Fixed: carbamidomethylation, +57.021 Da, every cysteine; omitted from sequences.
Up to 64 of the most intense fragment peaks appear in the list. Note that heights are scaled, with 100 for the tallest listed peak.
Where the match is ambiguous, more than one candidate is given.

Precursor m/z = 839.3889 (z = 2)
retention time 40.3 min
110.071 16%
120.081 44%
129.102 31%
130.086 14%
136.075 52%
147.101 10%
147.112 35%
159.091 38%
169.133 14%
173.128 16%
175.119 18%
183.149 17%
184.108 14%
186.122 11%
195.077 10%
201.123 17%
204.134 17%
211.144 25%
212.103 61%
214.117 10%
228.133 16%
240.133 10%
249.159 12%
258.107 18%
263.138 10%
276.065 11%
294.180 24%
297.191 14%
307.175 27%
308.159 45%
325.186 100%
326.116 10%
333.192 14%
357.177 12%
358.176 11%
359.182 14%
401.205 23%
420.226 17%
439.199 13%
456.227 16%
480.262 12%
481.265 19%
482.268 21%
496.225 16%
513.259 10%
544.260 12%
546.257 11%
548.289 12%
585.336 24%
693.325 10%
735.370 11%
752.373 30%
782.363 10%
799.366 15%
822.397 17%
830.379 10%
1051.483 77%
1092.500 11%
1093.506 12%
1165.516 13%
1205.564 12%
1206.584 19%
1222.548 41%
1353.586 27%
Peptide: NPLMGNPSDGFQSWK
Certainty: 99%
Modifications: none
Elemental formula: C74H108N20O23S
Calculated monoisotopic mass: 1676.7617 Da
Precursor mass error: +0.9 ppm
Matched intensity: 57%
Cleavages seen: 10 of 14
Precursor neutral mass: 1676.763 Da
Residues whose order the peaks leave open: P7-D9, G10-Q12
Peak assignments:
mz,ion
120.081,imm. F
129.102,y_1-H2O
130.086,y_1-NH3
147.112,y_1
159.091,imm. W
183.149,internal-PL-CO
184.108,a_2
195.077,b_2-NH3
211.144,internal-PL
212.103,b_2
297.191,a_3
307.175,b_3-H2O
308.159,b_3-NH3
325.186,b_3
333.192,y_2
420.226,y_3
439.199,b_4-NH3
456.227,b_4
496.225,b_5-NH3
752.373,y_6
782.363,y_14 2+
830.379,p-H2O 2+
1051.483,y_9
1165.516,y_10
1222.548,y_11
1353.586,y_12

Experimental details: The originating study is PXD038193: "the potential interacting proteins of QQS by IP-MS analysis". The sample analysed here came from Arabidopsis thaliana. Sample conditions: material: anthers; time: flower stage 12-15; genotype: wild type; extract: anti-FLAG immunoprecipitation. enzyme=trypsin. Recorded with HCD fragmentation (instrument: LTQ).